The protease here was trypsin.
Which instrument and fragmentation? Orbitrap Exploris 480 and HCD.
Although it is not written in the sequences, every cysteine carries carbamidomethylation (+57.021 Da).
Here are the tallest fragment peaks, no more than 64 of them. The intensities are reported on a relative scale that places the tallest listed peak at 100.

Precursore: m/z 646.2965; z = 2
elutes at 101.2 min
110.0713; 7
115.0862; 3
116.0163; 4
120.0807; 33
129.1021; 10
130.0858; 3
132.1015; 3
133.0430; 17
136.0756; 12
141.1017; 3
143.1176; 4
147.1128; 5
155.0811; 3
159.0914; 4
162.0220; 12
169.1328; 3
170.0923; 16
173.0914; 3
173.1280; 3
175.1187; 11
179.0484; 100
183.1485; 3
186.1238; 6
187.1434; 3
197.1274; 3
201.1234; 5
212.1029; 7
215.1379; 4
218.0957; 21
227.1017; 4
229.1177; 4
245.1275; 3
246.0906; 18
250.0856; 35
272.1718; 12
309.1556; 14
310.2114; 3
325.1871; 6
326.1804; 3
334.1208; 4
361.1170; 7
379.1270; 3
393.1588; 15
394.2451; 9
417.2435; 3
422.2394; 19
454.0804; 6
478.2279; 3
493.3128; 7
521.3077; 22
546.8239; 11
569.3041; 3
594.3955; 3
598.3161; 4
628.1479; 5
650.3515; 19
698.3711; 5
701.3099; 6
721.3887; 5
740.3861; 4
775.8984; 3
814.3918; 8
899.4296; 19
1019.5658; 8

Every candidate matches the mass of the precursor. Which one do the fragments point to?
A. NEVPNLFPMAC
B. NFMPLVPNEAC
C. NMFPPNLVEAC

C

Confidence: 99%
Labelled peaks: 179.0484 (y1); 250.0856 (y2); 379.1270 (y3); 899.4296 (y8); 246.0906 (b2); 393.1588 (b3); 701.3099 (b6); 814.3918 (b7); 361.1170 (y3-18); 218.0957 (a2); 201.1234 (int(VE-28)); 212.1029 (int(PN)); 229.1177 (int(VE)); 245.1275 (int(FP)); 309.1556 (int(PPN)); 325.1871 (int(PNL)); 422.2394 (int(PPNL)); 521.3077 (int(PPNLV)); 650.3515 (int(PPNLVE)); 120.0807 (imm. F); 133.0430 (imm. C(cam))